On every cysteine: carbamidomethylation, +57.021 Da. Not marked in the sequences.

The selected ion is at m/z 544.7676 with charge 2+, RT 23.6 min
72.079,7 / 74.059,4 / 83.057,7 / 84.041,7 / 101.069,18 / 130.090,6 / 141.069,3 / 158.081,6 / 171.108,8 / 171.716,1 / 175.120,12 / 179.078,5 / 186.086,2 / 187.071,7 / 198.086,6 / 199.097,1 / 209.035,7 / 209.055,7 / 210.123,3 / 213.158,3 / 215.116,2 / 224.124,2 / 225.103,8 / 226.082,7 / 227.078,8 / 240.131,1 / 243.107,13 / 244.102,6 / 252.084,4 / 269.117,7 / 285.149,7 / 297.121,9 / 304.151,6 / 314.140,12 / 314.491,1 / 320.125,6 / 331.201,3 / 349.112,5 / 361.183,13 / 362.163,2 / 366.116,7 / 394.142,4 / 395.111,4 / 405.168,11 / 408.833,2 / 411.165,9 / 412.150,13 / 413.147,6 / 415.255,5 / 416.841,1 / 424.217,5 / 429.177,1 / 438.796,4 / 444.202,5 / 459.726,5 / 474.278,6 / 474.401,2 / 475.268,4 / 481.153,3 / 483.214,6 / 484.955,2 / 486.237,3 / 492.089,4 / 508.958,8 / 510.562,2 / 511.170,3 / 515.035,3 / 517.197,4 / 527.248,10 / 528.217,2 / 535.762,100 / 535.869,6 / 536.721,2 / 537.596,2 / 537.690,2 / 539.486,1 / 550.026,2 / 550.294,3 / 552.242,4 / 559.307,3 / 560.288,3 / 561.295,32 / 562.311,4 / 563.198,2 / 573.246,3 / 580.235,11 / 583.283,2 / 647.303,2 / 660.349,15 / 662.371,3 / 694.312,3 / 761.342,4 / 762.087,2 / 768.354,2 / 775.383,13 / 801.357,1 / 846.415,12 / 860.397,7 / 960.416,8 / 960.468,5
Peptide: QNADVSIGER [99%]
Mods: none
Precursor mass error: -4.7 ppm
Intensity explained: 47%
Bonds covered: 7 of 9
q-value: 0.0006
Source protein: AAA family ATPase (aaa, I3R764)
Position in protein: 72-81
Neutral mass: 1087.521 Da
Identified fragments: 175.120: y1 +R; 361.183: y3 +GE; 561.295: y5 +SI; 660.349: y6 +V; 775.383: y7 +D; 846.415: y8 +A; 960.468: y9 +N; 243.107: b2 +QN; 314.140: b3 +A; 429.177: b4 +D; 226.082: b2-17; 297.121: b3-17; 411.165: b4-18; 412.150: b4-17; 768.354: b8-17; 101.069: a1; 215.116: a2; 535.762: parent-18^2; 186.086: int. NA; 187.071: int. AD; 72.079: imm V
Likely co-fragmented peptide: TEVNELDDR (2+), giving 405.168: y3; 444.202: b4; 573.246: b5; 761.342: y6; 801.357: b7

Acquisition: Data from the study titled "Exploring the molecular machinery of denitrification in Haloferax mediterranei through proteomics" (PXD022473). The specimen is from Haloferax mediterranei ATCC 33500. Experimental condition: strain: R-4 (ATCC 33500); material: membrane fraction (detergent micelles); genotype: wild type; treatment: anaerobic with 50 mM nitrate (denitrifying); time: 6 days anaerobic incubation; medium: 20% salt water with 0.5% yeast extract; extract: Triton X-100 solubilised membrane proteins; method: reversed-phase peptide LC, positive ESI QTOF, Auto MS/MS. Enzyme used for proteolysis: trypsin. Ion dissociation was performed by CID.